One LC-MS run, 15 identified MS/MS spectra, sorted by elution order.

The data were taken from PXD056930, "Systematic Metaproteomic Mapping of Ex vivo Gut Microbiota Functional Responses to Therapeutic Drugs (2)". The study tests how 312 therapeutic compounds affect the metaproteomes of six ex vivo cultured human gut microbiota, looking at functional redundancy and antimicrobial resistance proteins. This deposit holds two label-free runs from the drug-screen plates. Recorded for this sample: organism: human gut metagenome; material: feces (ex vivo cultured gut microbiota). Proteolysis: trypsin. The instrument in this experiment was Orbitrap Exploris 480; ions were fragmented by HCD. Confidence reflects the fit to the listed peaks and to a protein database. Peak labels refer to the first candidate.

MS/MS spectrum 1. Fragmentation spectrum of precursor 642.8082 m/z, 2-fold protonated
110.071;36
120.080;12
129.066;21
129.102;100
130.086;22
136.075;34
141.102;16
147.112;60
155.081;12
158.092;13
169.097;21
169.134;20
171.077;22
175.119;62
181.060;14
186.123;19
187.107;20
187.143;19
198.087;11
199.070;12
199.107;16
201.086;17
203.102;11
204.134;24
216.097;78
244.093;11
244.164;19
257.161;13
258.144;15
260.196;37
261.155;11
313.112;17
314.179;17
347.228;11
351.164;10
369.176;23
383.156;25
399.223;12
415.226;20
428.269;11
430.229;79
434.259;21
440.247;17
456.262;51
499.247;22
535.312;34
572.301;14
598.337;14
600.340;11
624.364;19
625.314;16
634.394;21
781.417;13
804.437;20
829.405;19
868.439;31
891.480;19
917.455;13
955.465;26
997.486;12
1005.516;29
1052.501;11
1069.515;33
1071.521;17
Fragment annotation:
m/z 129.102: y(1)-18
m/z 130.086: y(1)-17
m/z 147.112: y(1)
m/z 198.087: b(2)-18
m/z 199.070: b(2)-17
m/z 216.097: b(2)
m/z 260.196: y(2)
m/z 313.112: b(3)-17
m/z 347.228: y(3)
m/z 434.259: y(4)
m/z 535.312: y(5)
m/z 781.417: y(7)
m/z 868.439: y(8)
m/z 891.480: y(9)-64
m/z 955.465: y(9)
m/z 1005.516: y(10)-64
m/z 1069.515: y(10)
Candidates, best first:
  TNNSSM(ox)VTSSLK, almost certain
Modified residues: oxidation on M6
Calculated monoisotopic mass: 1283.6027 Da
Explained intensity: 37%

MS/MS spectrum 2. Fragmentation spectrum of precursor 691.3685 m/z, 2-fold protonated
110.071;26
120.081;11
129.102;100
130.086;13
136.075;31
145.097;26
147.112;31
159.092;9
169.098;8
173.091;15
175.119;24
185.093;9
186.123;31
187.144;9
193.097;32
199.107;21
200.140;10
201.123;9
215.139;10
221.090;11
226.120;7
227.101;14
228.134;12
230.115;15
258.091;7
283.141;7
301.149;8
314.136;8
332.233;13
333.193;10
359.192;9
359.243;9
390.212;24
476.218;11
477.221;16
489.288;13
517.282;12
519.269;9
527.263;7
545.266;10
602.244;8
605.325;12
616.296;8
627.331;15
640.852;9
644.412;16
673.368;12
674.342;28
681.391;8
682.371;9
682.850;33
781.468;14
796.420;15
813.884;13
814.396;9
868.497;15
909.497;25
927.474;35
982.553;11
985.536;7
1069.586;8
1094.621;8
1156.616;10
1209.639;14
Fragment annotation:
m/z 129.102: y(1)-18
m/z 130.086: y(1)-17
m/z 136.075: Y immonium
m/z 145.097: a(2)
m/z 147.112: y(1)
m/z 173.091: b(2)
m/z 301.149: internal DGK
m/z 332.233: y(3)
m/z 476.218: b(9)^2
m/z 545.266: b(11)-18^2
m/z 605.325: y(11)^2
m/z 640.852: y(12)^2
m/z 681.391: y(6)
m/z 682.371: precursor-18^2
m/z 682.850: precursor-17^2
m/z 796.420: y(7)
m/z 909.497: y(8)
m/z 1094.621: y(10)
m/z 1209.639: y(11)
Candidates, best first:
  TADGKLDSYVGKK, almost certain
Modified residues: none
Calculated monoisotopic mass: 1380.7249 Da
Explained intensity: 39%

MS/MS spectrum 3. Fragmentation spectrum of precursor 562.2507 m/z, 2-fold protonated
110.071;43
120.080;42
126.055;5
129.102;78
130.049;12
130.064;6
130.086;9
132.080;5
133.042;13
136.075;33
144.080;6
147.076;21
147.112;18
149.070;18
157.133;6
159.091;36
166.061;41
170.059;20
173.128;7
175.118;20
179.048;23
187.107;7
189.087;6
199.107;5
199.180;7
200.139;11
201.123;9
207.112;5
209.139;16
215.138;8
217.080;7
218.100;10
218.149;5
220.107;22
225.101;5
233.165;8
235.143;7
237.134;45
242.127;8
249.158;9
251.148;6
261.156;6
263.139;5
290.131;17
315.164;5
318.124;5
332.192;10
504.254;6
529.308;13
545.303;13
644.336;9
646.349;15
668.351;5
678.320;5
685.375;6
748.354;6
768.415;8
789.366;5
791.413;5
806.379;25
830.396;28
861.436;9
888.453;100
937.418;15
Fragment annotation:
m/z 129.102: y(1)-18
m/z 130.086: y(1)-17
m/z 133.042: C(cam) immonium
m/z 147.112: y(1)
m/z 159.091: W immonium
m/z 200.139: y(2)-18
m/z 201.123: y(2)-17
m/z 218.149: y(2)
m/z 290.131: a(2)
m/z 315.164: y(3)-17
m/z 318.124: b(2)
m/z 332.192: y(3)
m/z 545.303: y(6)
m/z 646.349: y(7)
m/z 806.379: y(8)
m/z 937.418: y(9)
Candidates, best first:
  WMC(cam)TGGVNAK, highly likely
Modified residues: carbamidomethylation on C3
Calculated monoisotopic mass: 1122.4950 Da
Explained intensity: 29%

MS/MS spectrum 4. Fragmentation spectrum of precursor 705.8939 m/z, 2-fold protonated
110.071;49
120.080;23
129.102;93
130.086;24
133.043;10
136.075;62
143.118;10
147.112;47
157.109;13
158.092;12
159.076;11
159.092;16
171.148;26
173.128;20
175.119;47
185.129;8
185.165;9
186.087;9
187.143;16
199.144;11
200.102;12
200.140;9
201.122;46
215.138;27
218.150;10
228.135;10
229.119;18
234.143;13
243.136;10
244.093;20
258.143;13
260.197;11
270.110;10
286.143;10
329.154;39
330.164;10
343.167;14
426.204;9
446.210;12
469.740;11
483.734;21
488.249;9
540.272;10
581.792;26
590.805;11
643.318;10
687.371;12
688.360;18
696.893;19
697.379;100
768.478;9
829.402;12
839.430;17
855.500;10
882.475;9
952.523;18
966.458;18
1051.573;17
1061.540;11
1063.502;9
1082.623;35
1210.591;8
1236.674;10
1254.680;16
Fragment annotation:
m/z 157.109: y(1)-18
m/z 158.092: y(1)-17
m/z 175.119: y(1)
m/z 186.087: internal GGA
m/z 329.154: b(3)
m/z 343.167: y(4)-17
m/z 643.318: b(6)
m/z 696.893: precursor-18^2
m/z 697.379: precursor-17^2
m/z 768.478: y(8)
m/z 839.430: b(8)
m/z 855.500: y(9)
m/z 952.523: b(9)
m/z 1051.573: b(10)
m/z 1082.623: y(11)
m/z 1236.674: b(13)
m/z 1254.680: y(13)
Candidates, best first:
  RGDINSPVLVGGAR, almost certain
Modified residues: none
Calculated monoisotopic mass: 1409.7739 Da
Explained intensity: 31%

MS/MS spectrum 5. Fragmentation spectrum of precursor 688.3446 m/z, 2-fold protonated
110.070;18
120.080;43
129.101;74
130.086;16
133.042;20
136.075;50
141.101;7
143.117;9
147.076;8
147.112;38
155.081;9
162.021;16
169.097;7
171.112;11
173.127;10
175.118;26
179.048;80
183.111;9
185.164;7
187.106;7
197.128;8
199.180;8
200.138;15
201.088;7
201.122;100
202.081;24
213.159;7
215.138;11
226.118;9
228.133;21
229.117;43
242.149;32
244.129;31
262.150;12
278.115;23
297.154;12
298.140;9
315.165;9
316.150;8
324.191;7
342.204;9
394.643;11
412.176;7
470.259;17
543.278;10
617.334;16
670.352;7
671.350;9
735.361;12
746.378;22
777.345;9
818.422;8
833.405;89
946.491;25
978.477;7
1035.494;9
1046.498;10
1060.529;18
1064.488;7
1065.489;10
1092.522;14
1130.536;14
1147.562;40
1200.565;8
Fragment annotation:
m/z 175.118: y(1)
m/z 201.122: a(2)
m/z 229.117: b(2)
m/z 262.150: y(2)
m/z 297.154: internal ISN-18
m/z 298.140: b(3)-18
m/z 315.165: internal ISN
m/z 316.150: b(3)
m/z 412.176: b(4)-18
m/z 543.278: b(5)
m/z 617.334: y(5)
m/z 746.378: y(6)
m/z 833.405: y(7)
m/z 946.491: y(8)
m/z 1060.529: y(9)
m/z 1130.536: y(10)-17
m/z 1147.562: y(10)
Candidates, best first:
  DISNLSENQLSR, almost certain
Modified residues: none
Calculated monoisotopic mass: 1374.6739 Da
Explained intensity: 37%

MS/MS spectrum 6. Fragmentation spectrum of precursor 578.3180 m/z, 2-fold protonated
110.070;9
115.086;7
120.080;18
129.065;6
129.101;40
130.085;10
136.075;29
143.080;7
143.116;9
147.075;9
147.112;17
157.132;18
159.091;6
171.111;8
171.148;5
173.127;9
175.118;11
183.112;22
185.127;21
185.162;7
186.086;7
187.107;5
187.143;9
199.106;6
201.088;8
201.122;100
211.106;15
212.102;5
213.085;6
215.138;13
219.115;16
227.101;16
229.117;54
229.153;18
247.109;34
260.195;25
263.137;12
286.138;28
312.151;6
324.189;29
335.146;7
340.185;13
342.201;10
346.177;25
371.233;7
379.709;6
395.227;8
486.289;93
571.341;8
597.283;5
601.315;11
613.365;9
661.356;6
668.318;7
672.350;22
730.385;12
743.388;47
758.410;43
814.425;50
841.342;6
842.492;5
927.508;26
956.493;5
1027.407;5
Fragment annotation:
m/z 115.086: internal AA-28
m/z 129.101: y(1)-18
m/z 130.085: y(1)-17
m/z 143.080: internal AA
m/z 147.112: y(1)
m/z 157.132: internal LA-28
m/z 185.127: internal LA
m/z 199.106: internal PE-28
m/z 201.122: a(2)
m/z 211.106: b(2)-18
m/z 213.085: internal DP
m/z 227.101: internal PE
m/z 229.117: b(2)
m/z 260.195: y(2)
m/z 324.189: b(3)-18
m/z 340.185: internal PEL
m/z 342.201: b(3)
m/z 395.227: b(4)-18
m/z 486.289: y(4)
m/z 601.315: y(5)
m/z 672.350: y(6)
m/z 743.388: y(7)
m/z 814.425: y(8)
m/z 927.508: y(9)
Candidates, best first:
  EVLAAADPELK, almost certain
Modified residues: none
Calculated monoisotopic mass: 1154.6183 Da
Explained intensity: 59%

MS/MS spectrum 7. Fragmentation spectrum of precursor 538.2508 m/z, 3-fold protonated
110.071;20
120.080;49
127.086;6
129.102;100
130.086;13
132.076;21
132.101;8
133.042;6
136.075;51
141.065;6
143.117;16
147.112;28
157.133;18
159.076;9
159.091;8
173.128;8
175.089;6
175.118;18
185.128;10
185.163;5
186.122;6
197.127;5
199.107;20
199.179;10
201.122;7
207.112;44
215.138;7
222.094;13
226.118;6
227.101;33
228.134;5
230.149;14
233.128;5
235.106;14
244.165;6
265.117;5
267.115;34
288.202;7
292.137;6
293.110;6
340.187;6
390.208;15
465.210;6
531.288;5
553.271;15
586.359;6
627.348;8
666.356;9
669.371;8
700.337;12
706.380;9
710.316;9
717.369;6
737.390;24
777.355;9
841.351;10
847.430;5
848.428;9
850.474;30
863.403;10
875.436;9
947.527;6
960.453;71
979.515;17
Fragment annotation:
m/z 120.080: F immonium
m/z 136.075: Y immonium
m/z 175.118: y(1)
m/z 267.115: a(2)
m/z 390.208: y(4)
m/z 553.271: y(5)
m/z 700.337: y(6)
m/z 863.403: y(7)
m/z 960.453: y(8)
Candidates, best first:
  MYETKPYFYGTGR, almost certain
Modified residues: none
Calculated monoisotopic mass: 1611.7392 Da
Explained intensity: 28%

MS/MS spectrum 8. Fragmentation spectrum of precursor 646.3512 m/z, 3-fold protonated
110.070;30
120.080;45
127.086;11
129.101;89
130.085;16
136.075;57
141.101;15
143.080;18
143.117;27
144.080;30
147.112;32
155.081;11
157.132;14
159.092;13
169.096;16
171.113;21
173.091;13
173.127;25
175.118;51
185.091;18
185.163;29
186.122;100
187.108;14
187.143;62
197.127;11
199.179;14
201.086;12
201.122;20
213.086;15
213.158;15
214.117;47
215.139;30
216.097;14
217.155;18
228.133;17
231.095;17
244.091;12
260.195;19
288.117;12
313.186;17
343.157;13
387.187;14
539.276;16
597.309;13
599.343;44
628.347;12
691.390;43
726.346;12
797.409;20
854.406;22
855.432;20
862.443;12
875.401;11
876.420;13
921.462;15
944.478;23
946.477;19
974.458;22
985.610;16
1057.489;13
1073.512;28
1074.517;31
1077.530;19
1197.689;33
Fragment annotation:
m/z 175.118: y(1)
m/z 186.122: a(2)
m/z 214.117: b(2)
m/z 228.133: internal VAG
m/z 244.091: internal AGD
m/z 313.186: b(3)
m/z 343.157: internal VAGD
m/z 599.343: y(11)^2
m/z 691.390: y(13)^2
m/z 985.610: y(9)
m/z 1197.689: y(11)
Candidates, best first:
  NVVAGDPSPDGQGTLLIKR, highly likely
Modified residues: none
Calculated monoisotopic mass: 1936.0378 Da
Explained intensity: 26%

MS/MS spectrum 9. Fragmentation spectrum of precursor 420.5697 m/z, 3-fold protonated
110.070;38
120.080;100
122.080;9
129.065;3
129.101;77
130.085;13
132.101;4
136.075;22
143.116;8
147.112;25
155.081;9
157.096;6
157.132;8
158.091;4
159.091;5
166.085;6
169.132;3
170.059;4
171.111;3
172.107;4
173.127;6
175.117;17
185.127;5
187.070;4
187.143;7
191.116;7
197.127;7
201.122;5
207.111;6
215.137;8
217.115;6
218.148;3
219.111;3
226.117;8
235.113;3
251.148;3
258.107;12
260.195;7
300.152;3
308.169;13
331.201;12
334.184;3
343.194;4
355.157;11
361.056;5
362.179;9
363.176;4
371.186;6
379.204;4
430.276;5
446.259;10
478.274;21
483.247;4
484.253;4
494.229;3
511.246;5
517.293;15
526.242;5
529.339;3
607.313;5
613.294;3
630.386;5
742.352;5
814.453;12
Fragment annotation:
m/z 120.080: F immonium
m/z 129.101: y(1)-18
m/z 130.085: y(1)-17
m/z 147.112: y(1)
m/z 207.111: b(4)-17^2
m/z 226.117: internal PGA
m/z 251.148: b(5)^2
m/z 258.107: internal GAE
m/z 260.195: y(2)
m/z 300.152: internal LAD
m/z 446.259: y(4)
m/z 484.253: b(5)-17
m/z 517.293: y(5)
m/z 613.294: b(6)-17
m/z 630.386: y(6)
m/z 814.453: b(8)
Candidates, best first:
  FKPGAELADAIK, almost certain
Modified residues: none
Calculated monoisotopic mass: 1258.6921 Da
Explained intensity: 47%

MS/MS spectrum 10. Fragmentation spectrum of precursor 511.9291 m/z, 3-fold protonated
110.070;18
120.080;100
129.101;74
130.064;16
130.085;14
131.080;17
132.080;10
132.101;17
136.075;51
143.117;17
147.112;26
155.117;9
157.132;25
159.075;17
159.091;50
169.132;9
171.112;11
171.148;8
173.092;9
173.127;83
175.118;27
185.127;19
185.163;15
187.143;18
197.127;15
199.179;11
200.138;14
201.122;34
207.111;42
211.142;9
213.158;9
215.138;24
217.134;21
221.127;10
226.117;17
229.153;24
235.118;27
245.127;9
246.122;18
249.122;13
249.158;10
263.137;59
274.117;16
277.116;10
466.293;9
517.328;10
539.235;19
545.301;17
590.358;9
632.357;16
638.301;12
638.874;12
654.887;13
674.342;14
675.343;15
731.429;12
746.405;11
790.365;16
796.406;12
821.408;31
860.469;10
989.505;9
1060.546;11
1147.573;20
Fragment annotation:
m/z 129.101: y(1)-18
m/z 130.085: y(1)-17
m/z 147.112: y(1)
m/z 159.091: W immonium
m/z 173.127: a(2)
m/z 201.122: b(2)
m/z 517.328: y(4)
m/z 632.357: y(5)
m/z 731.429: y(6)
m/z 860.469: y(7)
m/z 989.505: y(8)
m/z 1060.546: y(9)
m/z 1147.573: y(10)
Candidates, best first:
  LSWSAEEVDEKLK, almost certain
Modified residues: none
Calculated monoisotopic mass: 1532.7722 Da
Explained intensity: 28%

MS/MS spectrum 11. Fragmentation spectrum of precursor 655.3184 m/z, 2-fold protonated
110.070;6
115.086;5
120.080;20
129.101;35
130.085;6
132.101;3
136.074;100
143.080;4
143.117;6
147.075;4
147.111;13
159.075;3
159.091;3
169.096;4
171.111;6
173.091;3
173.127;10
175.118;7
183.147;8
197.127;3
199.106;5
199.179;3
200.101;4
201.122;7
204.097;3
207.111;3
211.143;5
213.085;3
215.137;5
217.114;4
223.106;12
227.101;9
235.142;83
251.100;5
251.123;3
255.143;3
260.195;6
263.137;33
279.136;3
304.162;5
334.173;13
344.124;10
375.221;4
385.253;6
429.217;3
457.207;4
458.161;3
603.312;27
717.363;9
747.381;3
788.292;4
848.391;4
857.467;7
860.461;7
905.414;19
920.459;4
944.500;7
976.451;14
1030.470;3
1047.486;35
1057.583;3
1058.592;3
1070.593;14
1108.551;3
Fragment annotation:
m/z 115.086: internal AA-28
m/z 129.101: y(1)-18
m/z 130.085: y(1)-17
m/z 136.074: Y immonium
m/z 143.080: internal AA
m/z 143.117: internal VA-28
m/z 147.111: y(1)
m/z 171.111: internal VA
m/z 200.101: internal AAG
m/z 235.142: a(2)
m/z 260.195: y(2)
m/z 263.137: b(2)
m/z 334.173: b(3)
m/z 344.124: internal PMD
m/z 375.221: y(3)
m/z 457.207: internal PMDL
m/z 603.312: y(5)
m/z 848.391: y(7)
m/z 905.414: y(8)
m/z 976.451: y(9)
m/z 1030.470: y(10)-17
m/z 1047.486: y(10)
Candidates, best first:
  YVAAGMNPMDLK, almost certain
Modified residues: none
Calculated monoisotopic mass: 1308.6206 Da
Explained intensity: 66%

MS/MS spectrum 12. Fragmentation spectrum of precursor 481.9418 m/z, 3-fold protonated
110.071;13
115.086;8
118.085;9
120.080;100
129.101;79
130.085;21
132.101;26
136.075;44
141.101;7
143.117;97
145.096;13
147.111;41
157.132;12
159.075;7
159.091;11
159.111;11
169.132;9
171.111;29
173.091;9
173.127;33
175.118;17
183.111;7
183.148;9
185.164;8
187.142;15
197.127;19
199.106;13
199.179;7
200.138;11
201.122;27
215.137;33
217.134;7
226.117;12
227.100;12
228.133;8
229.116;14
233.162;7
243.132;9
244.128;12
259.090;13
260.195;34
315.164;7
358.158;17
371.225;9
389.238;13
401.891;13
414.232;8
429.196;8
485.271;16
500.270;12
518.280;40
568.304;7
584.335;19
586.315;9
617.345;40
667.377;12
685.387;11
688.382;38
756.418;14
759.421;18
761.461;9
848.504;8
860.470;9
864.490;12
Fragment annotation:
m/z 129.101: y(1)-18
m/z 130.085: y(1)-17
m/z 143.117: a(2)
m/z 145.096: internal TA-28
m/z 147.111: y(1)
m/z 171.111: b(2)
m/z 173.091: internal TA
m/z 173.127: internal VT-28
m/z 183.111: internal VT-18
m/z 199.106: b(4)-17^2
m/z 200.138: internal KA
m/z 201.122: internal VT
m/z 215.137: internal EL-28
m/z 229.116: internal ID
m/z 243.132: internal EL
m/z 244.128: internal DK
m/z 259.090: internal EE
m/z 260.195: y(2)
m/z 315.164: internal DKA
m/z 358.158: internal VEE
m/z 371.225: y(3)-18
m/z 389.238: y(3)
m/z 414.232: b(4)
m/z 429.196: internal AVEE
m/z 485.271: b(5)
m/z 500.270: y(4)-18
m/z 518.280: y(4)
m/z 584.335: b(6)
m/z 617.345: y(5)
m/z 667.377: b(7)-18
m/z 685.387: b(7)
m/z 688.382: y(6)
m/z 756.418: b(8)
m/z 759.421: y(7)
m/z 860.470: y(8)
Candidates, best first:
  GIDKAVTAAVEELK, almost certain
Modified residues: none
Calculated monoisotopic mass: 1442.7981 Da
Explained intensity: 64%

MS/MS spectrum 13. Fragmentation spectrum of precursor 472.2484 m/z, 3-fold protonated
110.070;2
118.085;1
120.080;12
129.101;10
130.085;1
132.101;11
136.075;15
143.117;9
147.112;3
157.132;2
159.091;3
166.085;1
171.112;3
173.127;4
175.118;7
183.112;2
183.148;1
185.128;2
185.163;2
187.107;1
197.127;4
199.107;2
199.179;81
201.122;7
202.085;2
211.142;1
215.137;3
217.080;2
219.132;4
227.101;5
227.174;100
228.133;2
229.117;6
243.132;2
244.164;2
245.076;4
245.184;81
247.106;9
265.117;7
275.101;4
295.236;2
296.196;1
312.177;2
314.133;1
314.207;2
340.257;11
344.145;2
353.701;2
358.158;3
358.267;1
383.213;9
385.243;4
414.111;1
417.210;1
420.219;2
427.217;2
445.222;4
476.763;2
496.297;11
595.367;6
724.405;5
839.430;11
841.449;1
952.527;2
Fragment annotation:
m/z 110.070: H immonium
m/z 136.075: Y immonium
m/z 175.118: y(1)
m/z 265.117: a(2)
m/z 275.101: b(2)-18
m/z 312.177: y(2)
m/z 353.701: y(6)-18^2
m/z 383.213: y(3)
m/z 420.219: y(7)^2
m/z 476.763: y(8)^2
m/z 496.297: y(4)
m/z 595.367: y(5)
m/z 724.405: y(6)
m/z 839.430: y(7)
m/z 952.527: y(8)
Candidates, best first:
  EYGLIDEVIAHR, almost certain
Modified residues: none
Calculated monoisotopic mass: 1413.7252 Da
Explained intensity: 17%

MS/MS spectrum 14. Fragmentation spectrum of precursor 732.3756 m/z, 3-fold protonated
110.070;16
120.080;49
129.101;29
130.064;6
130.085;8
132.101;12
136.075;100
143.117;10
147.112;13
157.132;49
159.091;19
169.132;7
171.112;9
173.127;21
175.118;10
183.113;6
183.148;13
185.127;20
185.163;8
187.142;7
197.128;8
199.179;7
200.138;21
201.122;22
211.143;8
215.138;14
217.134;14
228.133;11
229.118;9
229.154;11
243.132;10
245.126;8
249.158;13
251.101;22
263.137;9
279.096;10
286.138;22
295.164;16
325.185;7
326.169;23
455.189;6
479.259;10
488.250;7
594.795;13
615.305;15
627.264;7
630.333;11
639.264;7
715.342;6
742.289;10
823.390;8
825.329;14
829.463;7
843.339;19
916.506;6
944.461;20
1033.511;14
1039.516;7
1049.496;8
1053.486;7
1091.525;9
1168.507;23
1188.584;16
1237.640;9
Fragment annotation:
m/z 110.070: H immonium
m/z 120.080: F immonium
m/z 129.101: y(1)-18
m/z 130.085: y(1)-17
m/z 147.112: y(1)
m/z 157.132: a(2)
m/z 185.127: b(2)
m/z 200.138: y(2)-18
m/z 201.122: y(2)-17
m/z 479.259: y(4)
m/z 823.390: b(8)
m/z 1049.496: y(9)
Candidates, best first:
  AIDDALHSPLLNNNDIFNAK, highly likely
Modified residues: none
Calculated monoisotopic mass: 2194.1018 Da
Explained intensity: 27%

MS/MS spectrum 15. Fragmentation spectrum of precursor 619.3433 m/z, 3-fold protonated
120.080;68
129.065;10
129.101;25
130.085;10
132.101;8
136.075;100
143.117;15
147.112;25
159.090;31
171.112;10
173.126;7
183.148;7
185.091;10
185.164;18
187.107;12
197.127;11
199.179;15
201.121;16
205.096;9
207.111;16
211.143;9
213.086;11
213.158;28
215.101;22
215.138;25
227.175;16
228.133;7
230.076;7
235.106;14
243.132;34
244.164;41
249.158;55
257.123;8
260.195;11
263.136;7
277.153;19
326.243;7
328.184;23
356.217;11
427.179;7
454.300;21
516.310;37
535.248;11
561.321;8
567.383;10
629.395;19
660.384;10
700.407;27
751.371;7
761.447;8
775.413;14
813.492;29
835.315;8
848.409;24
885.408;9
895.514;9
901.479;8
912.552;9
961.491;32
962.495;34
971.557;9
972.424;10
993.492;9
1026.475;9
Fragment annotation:
m/z 129.101: y(1)-18
m/z 130.085: y(1)-17
m/z 136.075: Y immonium
m/z 147.112: y(1)
m/z 228.133: internal LGG
m/z 230.076: internal GGD
m/z 244.164: y(2)
m/z 328.184: internal VDL
m/z 454.300: y(4)
m/z 567.383: y(5)
m/z 848.409: b(8)
m/z 895.514: y(9)
m/z 961.491: b(9)
m/z 962.495: b(9) M+1
Candidates, best first:
  KGDLYGVDLGGDVIPLPK, highly likely
Modified residues: none
Calculated monoisotopic mass: 1855.0091 Da
Explained intensity: 32%